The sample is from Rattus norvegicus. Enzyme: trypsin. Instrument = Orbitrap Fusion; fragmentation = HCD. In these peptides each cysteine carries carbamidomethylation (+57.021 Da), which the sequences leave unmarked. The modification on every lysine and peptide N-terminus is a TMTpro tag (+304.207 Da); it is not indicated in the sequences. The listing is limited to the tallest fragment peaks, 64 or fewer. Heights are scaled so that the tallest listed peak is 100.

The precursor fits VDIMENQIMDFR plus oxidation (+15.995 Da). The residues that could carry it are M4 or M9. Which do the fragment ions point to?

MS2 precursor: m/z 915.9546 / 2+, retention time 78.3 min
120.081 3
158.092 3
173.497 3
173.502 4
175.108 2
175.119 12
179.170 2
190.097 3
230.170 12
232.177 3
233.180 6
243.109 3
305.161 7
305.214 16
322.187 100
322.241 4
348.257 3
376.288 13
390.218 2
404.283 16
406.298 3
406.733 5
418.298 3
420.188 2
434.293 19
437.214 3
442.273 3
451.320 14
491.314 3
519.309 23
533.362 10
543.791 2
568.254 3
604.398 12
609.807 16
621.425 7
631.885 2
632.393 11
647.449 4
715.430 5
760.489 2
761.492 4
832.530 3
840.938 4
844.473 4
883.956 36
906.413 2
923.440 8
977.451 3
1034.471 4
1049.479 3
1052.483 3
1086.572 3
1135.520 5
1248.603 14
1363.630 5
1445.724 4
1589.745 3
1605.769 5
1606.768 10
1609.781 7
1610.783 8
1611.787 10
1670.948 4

Fits M4, not M9: y4+ at 568.254, y7+ at 923.440 and y8+ at 1052.483. Localized to M4: VDIM[Oxidation]ENQIMDFR.

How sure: 0.99
Fragment matches:
m/z 322.187: y2+
m/z 883.956: precursor-CH4SO++
m/z 519.309: b2+
m/z 305.214: whole tag
m/z 404.283: b1+
m/z 1248.603: y10-CH4SO+
m/z 376.288: a1+
m/z 175.119: y1+
m/z 604.398: a3+
m/z 632.393: b3+
m/z 923.440: y7+
m/z 305.161: y2-NH3+
m/z 1363.630: y11-CH4SO+
m/z 715.430: b4-CH4SO+
m/z 1135.520: y9-CH4SO+
m/z 1445.724: b10-CH4SO+
m/z 1034.471: y8-H2O+
m/z 844.473: b5-CH4SO+
m/z 1052.483: y8+
m/z 1086.572: b7-CH4SO+
m/z 437.214: y3+
m/z 120.081: imm. F
m/z 243.109: internal-NQ
m/z 158.092: y1-NH3+
m/z 491.314: a2+
m/z 568.254: y4+
m/z 420.188: y3-NH3+
m/z 906.413: y7-NH3+